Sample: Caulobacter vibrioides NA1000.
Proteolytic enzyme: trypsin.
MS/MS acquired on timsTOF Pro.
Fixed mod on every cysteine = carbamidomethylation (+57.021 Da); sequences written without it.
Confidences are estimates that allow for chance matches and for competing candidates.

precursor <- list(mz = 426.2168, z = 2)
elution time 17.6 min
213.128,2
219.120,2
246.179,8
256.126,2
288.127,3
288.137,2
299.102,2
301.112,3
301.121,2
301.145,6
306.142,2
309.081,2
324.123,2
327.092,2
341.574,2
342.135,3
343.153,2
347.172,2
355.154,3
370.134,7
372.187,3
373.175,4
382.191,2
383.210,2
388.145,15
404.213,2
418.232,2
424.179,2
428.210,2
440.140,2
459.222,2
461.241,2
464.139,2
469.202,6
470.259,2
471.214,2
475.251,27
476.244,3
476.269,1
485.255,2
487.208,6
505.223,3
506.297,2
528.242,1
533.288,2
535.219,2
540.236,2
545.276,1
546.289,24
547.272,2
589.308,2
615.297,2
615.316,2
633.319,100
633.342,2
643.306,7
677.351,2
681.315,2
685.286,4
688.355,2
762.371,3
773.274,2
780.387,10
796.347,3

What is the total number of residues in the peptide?
9 residues in total.

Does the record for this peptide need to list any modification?
No modifications to list.

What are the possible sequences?
AFSAGGDVK
Match confidence: 0.99
Next best: none close

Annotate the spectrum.
246.179 [y2], 288.137 [b3-18], 301.112 [internal AGGD], 306.142 [b3], 382.191 [y8-17(2+)], 418.232 [y4], 475.251 [y5], 546.289 [y6], 615.316 [y7-18], 633.319 [y7], 762.371 [y8-18], 780.387 [y8]

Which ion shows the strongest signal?
What appears at m/z 633.319 is y7, namely the last 7 residues (SAGGDVK), charge 1+.

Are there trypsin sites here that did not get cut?
None.

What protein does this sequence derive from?
3-hydroxybutyryl-CoA dehydratase (CCNA_02658, A0A0H3CCN9), residues 59 to 67.

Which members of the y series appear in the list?
y2, y4, y5, y6, y7 and y8.